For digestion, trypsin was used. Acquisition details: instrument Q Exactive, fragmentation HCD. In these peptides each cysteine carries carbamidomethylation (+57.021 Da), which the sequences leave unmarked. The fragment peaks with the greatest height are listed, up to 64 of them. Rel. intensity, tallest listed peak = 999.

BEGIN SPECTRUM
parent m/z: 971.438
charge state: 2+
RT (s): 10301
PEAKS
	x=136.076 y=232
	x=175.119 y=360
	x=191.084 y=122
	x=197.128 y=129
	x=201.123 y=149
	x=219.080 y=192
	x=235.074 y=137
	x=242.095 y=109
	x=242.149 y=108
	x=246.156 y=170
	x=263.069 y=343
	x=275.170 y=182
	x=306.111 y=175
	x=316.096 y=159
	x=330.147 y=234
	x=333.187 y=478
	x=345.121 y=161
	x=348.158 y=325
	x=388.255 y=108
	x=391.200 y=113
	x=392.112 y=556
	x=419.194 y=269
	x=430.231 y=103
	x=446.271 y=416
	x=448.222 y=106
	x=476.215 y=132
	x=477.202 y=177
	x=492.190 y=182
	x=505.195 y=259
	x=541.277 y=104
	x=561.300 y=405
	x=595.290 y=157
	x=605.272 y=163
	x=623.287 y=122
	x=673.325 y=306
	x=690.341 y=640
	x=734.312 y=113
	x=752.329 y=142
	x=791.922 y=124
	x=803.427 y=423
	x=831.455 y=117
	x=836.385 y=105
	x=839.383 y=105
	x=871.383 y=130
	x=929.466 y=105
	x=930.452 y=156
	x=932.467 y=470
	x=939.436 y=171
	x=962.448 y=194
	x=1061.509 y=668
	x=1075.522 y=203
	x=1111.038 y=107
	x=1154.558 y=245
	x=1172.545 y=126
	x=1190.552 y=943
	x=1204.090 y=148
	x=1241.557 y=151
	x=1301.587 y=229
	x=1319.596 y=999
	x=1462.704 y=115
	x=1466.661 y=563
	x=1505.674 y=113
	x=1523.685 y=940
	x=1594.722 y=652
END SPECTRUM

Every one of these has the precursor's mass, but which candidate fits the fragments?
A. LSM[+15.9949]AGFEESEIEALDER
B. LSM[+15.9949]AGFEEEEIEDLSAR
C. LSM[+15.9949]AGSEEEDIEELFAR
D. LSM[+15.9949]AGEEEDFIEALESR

Answer: B, LSM[+15.9949]AGFEEEEIEDLSAR.

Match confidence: firm
Fragment ions:
175.119	y1
191.084	internal M[+15.9949]A-CO
201.123	b2
219.080	internal M[+15.9949]A
235.074	internal SM[+15.9949]
246.156	y2
306.111	internal SM[+15.9949]A
330.147	b3-H2O
333.187	y3
348.158	b3
391.200	a4
419.194	b4
446.271	y4
448.222	a5
476.215	b5
561.300	y5
595.290	a6
605.272	b6-H2O
623.287	b6
690.341	y6
734.312	b7-H2O
752.329	b7
803.427	y7
839.383	y15-CH4SO++
871.383	y15++
932.467	y8
939.436	parent-CH4SO++
1061.509	y9
1172.545	y10-H2O
1190.552	y10
1301.587	y11-H2O
1319.596	y11
1466.661	y12
1505.674	y13-H2O
1523.685	y13
1594.722	y14